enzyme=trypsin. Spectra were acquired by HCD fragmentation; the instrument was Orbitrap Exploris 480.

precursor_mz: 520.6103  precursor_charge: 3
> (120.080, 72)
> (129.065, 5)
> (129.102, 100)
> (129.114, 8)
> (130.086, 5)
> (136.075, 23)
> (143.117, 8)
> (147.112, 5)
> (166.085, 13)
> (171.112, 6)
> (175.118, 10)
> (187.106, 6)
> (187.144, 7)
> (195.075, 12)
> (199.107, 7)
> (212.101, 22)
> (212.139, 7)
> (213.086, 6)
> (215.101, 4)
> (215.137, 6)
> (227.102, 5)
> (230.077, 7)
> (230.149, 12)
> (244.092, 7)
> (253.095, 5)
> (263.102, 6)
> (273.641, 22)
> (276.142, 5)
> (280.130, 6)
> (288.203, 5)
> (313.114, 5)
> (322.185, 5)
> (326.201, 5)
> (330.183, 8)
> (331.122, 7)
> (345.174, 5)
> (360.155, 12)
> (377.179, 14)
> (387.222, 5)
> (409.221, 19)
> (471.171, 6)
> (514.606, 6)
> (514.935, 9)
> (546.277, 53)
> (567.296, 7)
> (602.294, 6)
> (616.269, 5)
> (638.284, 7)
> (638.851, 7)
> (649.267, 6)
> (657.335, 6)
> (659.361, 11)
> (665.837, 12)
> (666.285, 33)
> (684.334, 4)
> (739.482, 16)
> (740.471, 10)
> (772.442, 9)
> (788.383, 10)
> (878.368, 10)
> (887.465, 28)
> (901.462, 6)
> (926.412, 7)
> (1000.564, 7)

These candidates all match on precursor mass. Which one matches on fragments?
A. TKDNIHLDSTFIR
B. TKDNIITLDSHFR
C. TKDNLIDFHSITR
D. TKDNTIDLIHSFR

It's D: TKDNTIDLIHSFR.

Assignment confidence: 99%
Fragment assignments: 120.08 [F immonium]; 129.11 [R immonium]; 175.12 [y1]; 187.14 [int. TI-CO]; 212.14 [b2-H2O]; 215.14 [int. TI]; 230.08 [int. DN]; 230.15 [b2]; 273.64 [y4²⁺]; 313.11 [int. DNT-H2O]; 322.19 [y2]; 330.18 [y5²⁺]; 331.12 [int. DNT]; 345.17 [b3]; 409.22 [y3]; 514.61 [precursor-H2O³⁺]; 514.94 [precursor-NH3³⁺]; 546.28 [y4]; 567.30 [b10-H2O²⁺]; 657.34 [y11-NH3²⁺]; 659.36 [y5]; 665.84 [y11²⁺]; 772.44 [y6]; 788.38 [b7]; 887.47 [y7]; 901.46 [b8]; 1000.56 [y8]